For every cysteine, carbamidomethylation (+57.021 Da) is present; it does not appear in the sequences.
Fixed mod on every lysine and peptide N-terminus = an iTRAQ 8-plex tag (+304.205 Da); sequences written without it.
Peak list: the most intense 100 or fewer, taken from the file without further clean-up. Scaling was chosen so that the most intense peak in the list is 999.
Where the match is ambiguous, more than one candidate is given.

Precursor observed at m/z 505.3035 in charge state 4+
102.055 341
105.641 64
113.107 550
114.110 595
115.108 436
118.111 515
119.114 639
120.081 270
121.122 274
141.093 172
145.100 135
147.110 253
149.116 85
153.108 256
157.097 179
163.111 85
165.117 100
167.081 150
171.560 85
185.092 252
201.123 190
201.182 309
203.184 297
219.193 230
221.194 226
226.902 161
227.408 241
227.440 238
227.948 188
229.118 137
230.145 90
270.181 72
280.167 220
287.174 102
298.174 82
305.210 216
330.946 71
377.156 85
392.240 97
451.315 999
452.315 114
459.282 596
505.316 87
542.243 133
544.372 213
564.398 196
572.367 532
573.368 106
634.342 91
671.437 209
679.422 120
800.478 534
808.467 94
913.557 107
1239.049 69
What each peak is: 451.315 -> y1, 564.398 -> y2, 679.422 -> y3, 808.467 -> y4, 459.282 -> b2, 572.367 -> b3, 671.437 -> b4, 800.478 -> b5, 913.557 -> b6, 544.372 -> a3, 270.181 -> int. GIV, 298.174 -> int. LPS, 542.243 -> int. PSLED, 102.055 -> E immonium, 305.210 -> tag ion, 113.107 -> tag reporter, 114.110 -> tag reporter, 115.108 -> tag reporter, 118.111 -> tag reporter, 119.114 -> tag reporter, 121.122 -> tag reporter, 452.315 -> y1+i, 573.368 -> b3+i
Top hit: PGIVELPSLEDLK
Conf.: high
Also possible: none found
Modified residues: only the fixed ones; Elemental formula: C78[13C]14H156N20[15N]2O27; Calculated monoisotopic mass: 2017.1921 Da; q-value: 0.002; Order taken from the database: P1-G2, P7-L9

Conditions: Sample from Capra hircus. Experimental condition: strain: Anhui white goat; material: ovary; itraq mix: prepubertal and pubertal ovaries. Digestion: trypsin. MS instrument: Q Exactive HF.